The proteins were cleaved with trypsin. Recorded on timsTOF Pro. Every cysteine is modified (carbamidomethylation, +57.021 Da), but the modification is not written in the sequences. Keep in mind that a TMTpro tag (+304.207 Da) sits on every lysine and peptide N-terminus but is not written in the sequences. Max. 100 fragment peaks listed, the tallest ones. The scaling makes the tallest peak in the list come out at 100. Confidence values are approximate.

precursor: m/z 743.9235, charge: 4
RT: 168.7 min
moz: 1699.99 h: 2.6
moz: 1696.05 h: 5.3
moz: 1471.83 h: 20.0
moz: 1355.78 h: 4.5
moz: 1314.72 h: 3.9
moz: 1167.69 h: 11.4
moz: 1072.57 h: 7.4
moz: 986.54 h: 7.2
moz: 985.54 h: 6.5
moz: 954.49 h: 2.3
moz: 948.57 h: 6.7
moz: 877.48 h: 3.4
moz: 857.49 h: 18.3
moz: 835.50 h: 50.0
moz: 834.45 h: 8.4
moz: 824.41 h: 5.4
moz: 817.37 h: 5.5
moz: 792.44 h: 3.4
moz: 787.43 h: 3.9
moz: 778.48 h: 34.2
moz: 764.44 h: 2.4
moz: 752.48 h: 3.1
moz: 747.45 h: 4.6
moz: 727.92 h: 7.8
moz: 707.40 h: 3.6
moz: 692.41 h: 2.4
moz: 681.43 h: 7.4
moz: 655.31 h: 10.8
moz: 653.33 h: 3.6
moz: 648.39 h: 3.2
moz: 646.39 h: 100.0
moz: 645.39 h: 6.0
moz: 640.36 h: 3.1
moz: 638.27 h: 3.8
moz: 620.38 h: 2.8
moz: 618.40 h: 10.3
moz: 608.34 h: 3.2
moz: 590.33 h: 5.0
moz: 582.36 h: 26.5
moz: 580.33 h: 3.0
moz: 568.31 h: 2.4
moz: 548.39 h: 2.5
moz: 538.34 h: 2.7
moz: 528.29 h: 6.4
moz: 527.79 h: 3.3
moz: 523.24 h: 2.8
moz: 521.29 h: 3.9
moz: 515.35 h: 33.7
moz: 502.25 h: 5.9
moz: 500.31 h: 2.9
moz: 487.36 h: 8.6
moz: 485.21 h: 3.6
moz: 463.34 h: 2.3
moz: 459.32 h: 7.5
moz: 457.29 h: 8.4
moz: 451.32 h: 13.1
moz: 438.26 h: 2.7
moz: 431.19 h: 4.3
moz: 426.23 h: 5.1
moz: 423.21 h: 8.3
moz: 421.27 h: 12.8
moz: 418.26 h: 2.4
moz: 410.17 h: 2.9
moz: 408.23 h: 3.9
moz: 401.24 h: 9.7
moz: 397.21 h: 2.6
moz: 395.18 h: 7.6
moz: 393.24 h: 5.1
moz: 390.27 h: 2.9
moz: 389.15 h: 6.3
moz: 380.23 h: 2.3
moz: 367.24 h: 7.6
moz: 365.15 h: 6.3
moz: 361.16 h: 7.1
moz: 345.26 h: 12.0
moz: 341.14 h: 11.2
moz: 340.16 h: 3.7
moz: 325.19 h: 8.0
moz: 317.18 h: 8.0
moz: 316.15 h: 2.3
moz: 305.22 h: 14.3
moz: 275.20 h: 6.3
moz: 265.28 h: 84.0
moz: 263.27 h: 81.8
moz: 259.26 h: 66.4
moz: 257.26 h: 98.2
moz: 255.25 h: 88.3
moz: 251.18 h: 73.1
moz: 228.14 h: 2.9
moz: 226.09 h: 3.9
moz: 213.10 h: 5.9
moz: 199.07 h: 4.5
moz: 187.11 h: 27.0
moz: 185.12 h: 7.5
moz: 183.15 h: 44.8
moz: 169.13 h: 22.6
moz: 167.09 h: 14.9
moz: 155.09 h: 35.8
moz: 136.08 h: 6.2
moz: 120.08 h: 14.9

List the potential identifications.
PLMPNQSIDVSLPLNTLGPVMK, probability 99%

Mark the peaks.
b3+ at 646.39 | y5+ at 835.50 | y4+ at 778.48 | b2+ at 515.35 | y2+ at 582.36 | b5+ at 857.49 | whole tag at 305.22 | y1+ at 451.32 | int PNQSID at 655.31 | a3+ at 618.40 | a2+ at 487.36 | b7+ at 1072.57 | y3+ at 681.43 | b6+ iso1 at 986.54 | b6+ at 985.54 | int PLNT at 426.23 | int PNQ at 340.16 | int SID at 316.15

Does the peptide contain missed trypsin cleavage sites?
Missed cleavages: none.

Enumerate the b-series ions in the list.
b2, b3, b5, b6 and b7.

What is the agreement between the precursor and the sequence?
Calculated m/z 743.9257 implies an error of -2.9 ppm.